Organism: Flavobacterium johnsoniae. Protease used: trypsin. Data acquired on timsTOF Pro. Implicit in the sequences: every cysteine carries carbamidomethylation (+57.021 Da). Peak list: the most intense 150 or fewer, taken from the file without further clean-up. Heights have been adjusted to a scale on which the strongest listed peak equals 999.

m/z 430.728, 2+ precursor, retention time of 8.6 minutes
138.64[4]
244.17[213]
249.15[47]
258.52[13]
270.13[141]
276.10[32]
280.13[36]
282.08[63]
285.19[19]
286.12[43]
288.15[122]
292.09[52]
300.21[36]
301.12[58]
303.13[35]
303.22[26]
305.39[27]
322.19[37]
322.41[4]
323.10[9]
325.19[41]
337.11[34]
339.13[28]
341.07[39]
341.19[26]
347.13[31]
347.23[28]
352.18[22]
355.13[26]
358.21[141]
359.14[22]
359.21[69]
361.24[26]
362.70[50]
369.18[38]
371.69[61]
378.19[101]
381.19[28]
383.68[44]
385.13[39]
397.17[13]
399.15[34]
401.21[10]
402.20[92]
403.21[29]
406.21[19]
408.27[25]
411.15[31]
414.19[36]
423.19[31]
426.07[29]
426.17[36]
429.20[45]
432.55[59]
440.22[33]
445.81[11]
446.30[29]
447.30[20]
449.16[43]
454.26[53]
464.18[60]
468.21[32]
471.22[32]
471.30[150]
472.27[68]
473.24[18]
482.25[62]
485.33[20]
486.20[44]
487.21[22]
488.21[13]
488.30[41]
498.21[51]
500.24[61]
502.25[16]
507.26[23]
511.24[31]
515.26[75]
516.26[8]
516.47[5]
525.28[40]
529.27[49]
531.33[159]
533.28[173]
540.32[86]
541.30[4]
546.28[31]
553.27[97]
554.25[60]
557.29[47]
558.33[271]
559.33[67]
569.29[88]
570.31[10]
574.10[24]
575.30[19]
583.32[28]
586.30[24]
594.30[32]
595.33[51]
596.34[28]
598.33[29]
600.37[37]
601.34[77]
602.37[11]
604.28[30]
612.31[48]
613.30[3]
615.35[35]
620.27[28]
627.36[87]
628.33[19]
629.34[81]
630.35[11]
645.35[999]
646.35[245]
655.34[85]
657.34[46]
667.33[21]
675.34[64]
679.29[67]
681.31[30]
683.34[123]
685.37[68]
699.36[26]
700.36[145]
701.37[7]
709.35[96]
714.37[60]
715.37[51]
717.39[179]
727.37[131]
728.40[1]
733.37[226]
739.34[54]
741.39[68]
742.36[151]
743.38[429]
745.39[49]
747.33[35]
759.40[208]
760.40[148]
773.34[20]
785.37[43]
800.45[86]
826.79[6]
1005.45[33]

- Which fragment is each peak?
  244.17 y2, 303.13 b3, 325.19 int(LNP), 341.19 y3-NH3, 358.21 y3, 359.21 y3 isotope, 371.69 y7-NH3++, 402.20 int(NSSL), 454.26 y4-NH3, 540.32 y5-H2O, 541.30 y5-NH3, 558.33 y5, 559.33 y5 isotope, 628.33 y6-NH3, 645.35 y6, 646.35 y6 isotope, 741.39 y7-H2O, 742.36 y7-NH3, 759.40 y7, 760.40 y7 isotope

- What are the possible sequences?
  TNSSLNPK [0.95]